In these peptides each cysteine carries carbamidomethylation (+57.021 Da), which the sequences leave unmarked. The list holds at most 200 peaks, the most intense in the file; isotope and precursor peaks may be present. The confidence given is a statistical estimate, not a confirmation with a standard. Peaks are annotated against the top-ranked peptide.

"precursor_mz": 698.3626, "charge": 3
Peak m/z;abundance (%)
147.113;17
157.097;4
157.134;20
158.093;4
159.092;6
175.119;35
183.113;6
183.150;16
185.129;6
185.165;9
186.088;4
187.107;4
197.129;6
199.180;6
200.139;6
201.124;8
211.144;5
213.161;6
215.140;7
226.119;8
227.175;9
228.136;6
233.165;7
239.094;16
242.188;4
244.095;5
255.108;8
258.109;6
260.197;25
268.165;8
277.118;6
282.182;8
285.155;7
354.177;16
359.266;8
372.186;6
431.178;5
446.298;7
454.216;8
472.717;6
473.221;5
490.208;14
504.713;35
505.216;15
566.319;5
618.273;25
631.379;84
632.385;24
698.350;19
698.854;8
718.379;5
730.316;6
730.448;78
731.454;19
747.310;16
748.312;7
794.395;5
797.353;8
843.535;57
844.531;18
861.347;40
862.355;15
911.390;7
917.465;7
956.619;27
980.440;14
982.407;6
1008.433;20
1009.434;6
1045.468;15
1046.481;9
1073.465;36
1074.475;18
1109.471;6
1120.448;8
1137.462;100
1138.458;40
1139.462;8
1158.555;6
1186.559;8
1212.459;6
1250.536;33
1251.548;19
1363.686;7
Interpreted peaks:
ion	m/z
y1	147.113
y2	260.197
y3	359.266
y4	446.298
y6	631.379
y7	730.448
y8	843.535
y9	956.619
b4	490.208
b5	618.273
b6	747.310
b7	861.347
b7 2+	431.178
b8	1008.433
b8 2+	504.713
b9	1137.462
b10	1250.536
y2-H2O	242.188
y4-NH3 2+	215.140
b7-CH4SO	797.353
b9-CH4SO	1073.465
b9-NH3	1120.448
a9	1109.471
int. VG	157.097
int. GQ-CO	158.093
int. IV-CO	185.165
int. GQ	186.088
int. SV	187.107
int. II-CO	199.180
int. IV	213.161
int. II	227.175
int. EN	244.095
int. QE	258.109
int. FE	277.118
int. VGQ	285.155
int. VGQS	372.186
b8 2+ isotope	505.216
y6 isotope	632.385
y7 isotope	731.454
b6 isotope	748.312
y8 isotope	844.531
b7 isotope	862.355
b8 isotope	1009.434
b9-CH4SO isotope	1074.475
b9 isotope	1138.458
b9 2nd isotope	1139.462
b10 isotope	1251.548
Call: RGEM(ox)QENFEIIVGQSVLK
Certainty: 99%
Modifications: oxidation on M4 | Elemental formula: C90H149N25O30S | Monoisotopic mass: 2092.0623 Da | Error: +1.8 ppm | Matched intensity: 73% | Source protein: Elongation factor EFG domain-containing protein (DPMN_107684, A0A9D4QL98) | Taxon: Dreissena polymorpha | Neutral mass: 2092.066 Da

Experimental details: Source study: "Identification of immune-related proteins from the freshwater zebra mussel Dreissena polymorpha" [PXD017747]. The sample was sourced from Dreissena polymorpha. enzyme=trypsin. Mass spectrometer used: Q Exactive HF.